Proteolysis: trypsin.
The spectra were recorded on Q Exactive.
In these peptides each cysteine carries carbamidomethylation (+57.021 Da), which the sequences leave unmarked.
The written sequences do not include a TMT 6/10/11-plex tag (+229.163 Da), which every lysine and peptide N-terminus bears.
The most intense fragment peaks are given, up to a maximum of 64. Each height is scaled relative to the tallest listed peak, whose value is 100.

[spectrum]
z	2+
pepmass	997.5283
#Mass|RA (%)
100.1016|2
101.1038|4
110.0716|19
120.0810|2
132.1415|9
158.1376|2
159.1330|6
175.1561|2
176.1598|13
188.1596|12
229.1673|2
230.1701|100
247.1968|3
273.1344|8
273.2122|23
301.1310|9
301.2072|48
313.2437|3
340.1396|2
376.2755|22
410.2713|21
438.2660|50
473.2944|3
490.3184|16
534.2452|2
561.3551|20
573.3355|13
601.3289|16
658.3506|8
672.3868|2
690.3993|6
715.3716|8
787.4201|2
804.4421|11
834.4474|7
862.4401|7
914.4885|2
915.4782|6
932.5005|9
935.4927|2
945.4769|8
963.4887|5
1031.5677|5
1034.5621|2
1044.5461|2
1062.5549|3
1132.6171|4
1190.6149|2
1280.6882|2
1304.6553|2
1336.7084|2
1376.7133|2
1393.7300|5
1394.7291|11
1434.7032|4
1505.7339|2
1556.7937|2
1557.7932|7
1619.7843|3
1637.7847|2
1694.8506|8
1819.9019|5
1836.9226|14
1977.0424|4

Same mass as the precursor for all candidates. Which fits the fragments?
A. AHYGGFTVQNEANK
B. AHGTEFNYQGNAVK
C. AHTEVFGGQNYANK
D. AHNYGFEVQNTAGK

A, peptide AHYGGFTVQNEANK.

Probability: 0.99
Matched peaks: cleaved tag 230.1701 | b2 438.2660 | b1 301.2072 | a1 273.2122 | y1 376.2755 | a2 410.2713 | y3 561.3551 | immonium H 110.0716 | y2 490.3184 | b3 601.3289 | a3 573.3355 | y5 804.4421 | y6 932.5005 | internal HY 301.1310 | internal HY-CO 273.1344 | b5 715.3716 | b7-H2O 945.4769 | b4 658.3506 | a6 834.4474 | b6 862.4401 | y4 690.3993 | y6-NH3 915.4782 | y11 1393.7300 | b7 963.4887 | y7 1031.5677 | y8 1132.6171 | b8 1062.5549 | y2-NH3 473.2944 | a8 1034.5621 | y5-NH3 787.4201 | y4-H2O 672.3868 | y6-H2O 914.4885 | b9 1190.6149 | b10 1304.6553 | y12 1556.7937 | a7 935.4927 | b8-H2O 1044.5461 | immonium F 120.0810 | y10 1336.7084